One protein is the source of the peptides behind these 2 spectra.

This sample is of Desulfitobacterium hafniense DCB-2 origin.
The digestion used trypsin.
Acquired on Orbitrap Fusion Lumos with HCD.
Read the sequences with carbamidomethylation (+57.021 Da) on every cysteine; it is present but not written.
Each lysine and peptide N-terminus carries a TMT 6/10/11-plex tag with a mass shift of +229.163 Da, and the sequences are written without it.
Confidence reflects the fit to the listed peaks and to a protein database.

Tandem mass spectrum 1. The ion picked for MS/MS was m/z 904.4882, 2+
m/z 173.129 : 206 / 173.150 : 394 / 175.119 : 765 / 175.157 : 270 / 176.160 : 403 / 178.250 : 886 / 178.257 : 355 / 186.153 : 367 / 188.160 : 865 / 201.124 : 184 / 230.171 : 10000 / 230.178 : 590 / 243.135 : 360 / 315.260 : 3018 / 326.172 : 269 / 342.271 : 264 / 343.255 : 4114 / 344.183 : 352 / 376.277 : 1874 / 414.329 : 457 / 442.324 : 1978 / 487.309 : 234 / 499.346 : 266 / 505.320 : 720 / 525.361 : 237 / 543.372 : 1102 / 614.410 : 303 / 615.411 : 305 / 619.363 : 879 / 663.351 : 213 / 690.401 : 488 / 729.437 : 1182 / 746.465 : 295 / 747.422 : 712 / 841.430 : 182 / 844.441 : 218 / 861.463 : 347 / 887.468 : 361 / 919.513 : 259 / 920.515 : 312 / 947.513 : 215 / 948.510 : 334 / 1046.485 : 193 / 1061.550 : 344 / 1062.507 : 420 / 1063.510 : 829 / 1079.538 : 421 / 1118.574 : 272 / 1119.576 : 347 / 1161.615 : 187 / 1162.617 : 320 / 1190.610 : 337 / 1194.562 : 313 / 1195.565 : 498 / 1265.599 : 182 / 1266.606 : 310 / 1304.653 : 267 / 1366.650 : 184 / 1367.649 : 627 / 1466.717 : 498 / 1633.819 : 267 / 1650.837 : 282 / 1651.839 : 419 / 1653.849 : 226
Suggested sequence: IVTADW[Dioxidation]NGANEK (confidence 90%)
Fragment annotation: [(376.277, "y1"), (505.320, "y2"), (619.363, "y3"), (690.401, "y4"), (747.422, "y5"), (861.463, "y6"), (1079.538, "y7"), (1194.562, "y8"), (1265.599, "y9"), (1366.650, "y10"), (343.255, "b1"), (442.324, "b2"), (543.372, "b3"), (614.410, "b4"), (729.437, "b5"), (947.513, "b6"), (1061.550, "b7"), (1118.574, "b8"), (487.309, "y2-18"), (844.441, "y6-17"), (1062.507, "y7-17"), (525.361, "b3-18"), (315.260, "a1"), (414.329, "a2"), (919.513, "a6"), (173.129, "VT-28 internal"), (201.124, "VT internal"), (230.171, "cleaved tag"), (1119.576, "b8 13C")]

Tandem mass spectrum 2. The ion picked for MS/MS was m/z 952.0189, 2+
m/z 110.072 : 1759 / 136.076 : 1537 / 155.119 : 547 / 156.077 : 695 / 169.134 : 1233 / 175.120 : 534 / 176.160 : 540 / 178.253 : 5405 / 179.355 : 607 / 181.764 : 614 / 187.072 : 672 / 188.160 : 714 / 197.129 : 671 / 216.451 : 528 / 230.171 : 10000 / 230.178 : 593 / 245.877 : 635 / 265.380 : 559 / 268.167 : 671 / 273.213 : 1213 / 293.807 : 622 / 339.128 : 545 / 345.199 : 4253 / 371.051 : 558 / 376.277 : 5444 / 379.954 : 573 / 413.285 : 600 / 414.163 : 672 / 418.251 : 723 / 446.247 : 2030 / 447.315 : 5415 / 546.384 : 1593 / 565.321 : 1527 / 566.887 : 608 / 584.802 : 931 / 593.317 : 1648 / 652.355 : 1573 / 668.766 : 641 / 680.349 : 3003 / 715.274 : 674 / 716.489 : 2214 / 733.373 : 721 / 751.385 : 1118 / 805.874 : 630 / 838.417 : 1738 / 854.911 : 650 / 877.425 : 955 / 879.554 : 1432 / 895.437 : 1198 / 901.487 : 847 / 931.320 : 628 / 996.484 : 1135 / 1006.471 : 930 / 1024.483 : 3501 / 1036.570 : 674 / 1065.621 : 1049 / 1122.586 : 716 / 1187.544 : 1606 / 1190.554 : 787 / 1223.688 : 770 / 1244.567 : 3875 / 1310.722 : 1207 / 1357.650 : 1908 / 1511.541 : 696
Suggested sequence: DTFSASGQ[Deamidated]YGLVAK (confidence 99%)
Fragment annotation: [(376.277, "y1"), (447.315, "y2"), (546.384, "y3"), (716.489, "y5"), (879.554, "y6"), (1065.621, "y8"), (1223.688, "y10"), (1310.722, "y11"), (345.199, "b1"), (446.247, "b2"), (593.317, "b3"), (680.349, "b4"), (751.385, "b5"), (838.417, "b6"), (895.437, "b7"), (1024.483, "b8"), (1187.544, "b9"), (1244.567, "b10"), (1357.650, "b11"), (733.373, "b5-18"), (877.425, "b7-18"), (1006.471, "b8-18"), (418.251, "a2"), (565.321, "a3"), (652.355, "a4"), (996.484, "a8"), (187.072, "GQ[Deamidated] internal"), (136.076, "imm. Y"), (230.171, "cleaved tag")]

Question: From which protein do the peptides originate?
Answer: Major membrane immunogen, membrane-anchored lipoprotein (Dhaf_1503, B8FP30).

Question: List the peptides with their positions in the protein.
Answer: IVTADWNGANEK (72-83), DTFSASGQYGLVAK (89-102).

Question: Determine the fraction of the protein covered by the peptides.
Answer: Coverage = 26/415 residues = 6%.